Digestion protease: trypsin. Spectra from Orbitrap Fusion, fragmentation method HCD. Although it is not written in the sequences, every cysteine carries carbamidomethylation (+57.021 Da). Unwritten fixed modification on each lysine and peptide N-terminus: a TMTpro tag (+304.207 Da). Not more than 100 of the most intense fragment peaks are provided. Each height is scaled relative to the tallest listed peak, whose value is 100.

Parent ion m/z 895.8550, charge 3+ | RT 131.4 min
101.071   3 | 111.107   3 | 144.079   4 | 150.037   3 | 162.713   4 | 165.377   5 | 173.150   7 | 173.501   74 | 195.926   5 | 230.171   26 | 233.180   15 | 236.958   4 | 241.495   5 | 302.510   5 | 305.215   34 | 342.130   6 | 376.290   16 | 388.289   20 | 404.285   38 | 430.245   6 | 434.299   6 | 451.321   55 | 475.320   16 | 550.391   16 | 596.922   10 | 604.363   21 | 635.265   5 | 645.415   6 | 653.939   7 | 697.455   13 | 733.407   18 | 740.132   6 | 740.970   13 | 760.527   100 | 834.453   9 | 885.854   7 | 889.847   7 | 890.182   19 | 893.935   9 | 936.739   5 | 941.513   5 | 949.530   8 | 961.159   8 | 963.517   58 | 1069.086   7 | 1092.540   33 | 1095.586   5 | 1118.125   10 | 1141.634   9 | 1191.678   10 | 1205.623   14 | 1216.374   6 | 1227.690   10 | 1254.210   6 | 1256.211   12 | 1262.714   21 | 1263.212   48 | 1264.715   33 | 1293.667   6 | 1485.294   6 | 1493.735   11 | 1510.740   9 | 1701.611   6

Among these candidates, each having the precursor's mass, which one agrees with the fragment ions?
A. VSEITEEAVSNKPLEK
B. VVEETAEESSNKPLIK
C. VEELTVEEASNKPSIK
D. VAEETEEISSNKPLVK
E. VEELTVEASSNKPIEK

Final answer: D, VAEETEEISSNKPLVK.

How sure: confident, 99%
Explained peaks: 451.321 is y1 | 550.391 is y2 | 760.527 is y4 | 596.922 is y5++ | 653.939 is y6++ | 697.455 is y7++ | 740.970 is y8++ | 1141.634 is y15++ | 404.285 is b1 | 475.320 is b2 | 604.363 is b3 | 733.407 is b4 | 834.453 is b5 | 1092.540 is b7 | 1205.623 is b8 | 1493.735 is b11 | 963.517 is b12++ | 1118.125 is b15++ | 376.290 is a1 | 889.847 is p-H2O+++ | 890.182 is p-NH3+++ | 305.215 is cleaved tag